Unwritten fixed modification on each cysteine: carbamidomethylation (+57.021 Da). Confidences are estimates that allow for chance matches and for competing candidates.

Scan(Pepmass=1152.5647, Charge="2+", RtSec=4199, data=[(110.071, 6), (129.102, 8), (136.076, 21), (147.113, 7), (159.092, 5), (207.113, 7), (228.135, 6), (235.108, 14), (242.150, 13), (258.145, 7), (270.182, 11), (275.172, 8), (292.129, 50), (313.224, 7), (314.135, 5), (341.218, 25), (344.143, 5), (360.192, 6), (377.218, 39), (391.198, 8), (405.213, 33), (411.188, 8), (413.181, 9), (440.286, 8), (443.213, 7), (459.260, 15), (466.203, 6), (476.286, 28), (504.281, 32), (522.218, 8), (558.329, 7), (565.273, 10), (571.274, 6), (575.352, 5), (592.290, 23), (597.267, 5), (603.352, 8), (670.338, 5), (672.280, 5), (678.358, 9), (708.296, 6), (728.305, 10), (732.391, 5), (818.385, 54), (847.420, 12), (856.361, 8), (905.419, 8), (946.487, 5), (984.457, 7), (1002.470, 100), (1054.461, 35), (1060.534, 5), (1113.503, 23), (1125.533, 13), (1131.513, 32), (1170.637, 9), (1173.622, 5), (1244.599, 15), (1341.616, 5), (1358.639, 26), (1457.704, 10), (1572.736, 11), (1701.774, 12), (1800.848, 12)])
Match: YAGLVVEDVNIEPSPEWMQK
Match confidence: confident, 99%
Molecular formula: C104H158N24O33S | Theoretical neutral mass: 2303.1144 Da | Bonds covered: 16 of 19 | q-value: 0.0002 | Residues the ladder does not order: Y1-A2, P15-E16, W17-M18
Annotation:
mz,ion
147.113,y1
275.172,y2
592.290,y4
818.385,y6
905.419,y7
1002.470,y8
1131.513,y9
1244.599,y10
1358.639,y11
1457.704,y12
1572.736,y13
1701.774,y14
1800.848,y15
235.108,b2
292.129,b3
405.213,b4
504.281,b5
603.352,b6
732.391,b7
847.420,b8
946.487,b9
1060.534,b10
1173.622,b11
129.102,y1-18
258.145,y2-17
984.457,y8-18
1113.503,y9-18
1341.616,y11-17
207.113,a2
377.218,a4
476.286,a5
575.352,a6
228.135,int NI
242.150,int AGL
270.182,int GLV
314.135,int EPS
341.218,int AGLV
344.143,int VED
411.188,int EPSP
413.181,int PEW
443.213,int VVED
597.267,int PSPEW
672.280,int PEWMQ
728.305,int PSPEWM
136.076,imm(Y)
159.092,imm(W)

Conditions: The enzyme used for digestion was trypsin. Data were collected with HCD fragmentation on Orbitrap Exploris 480.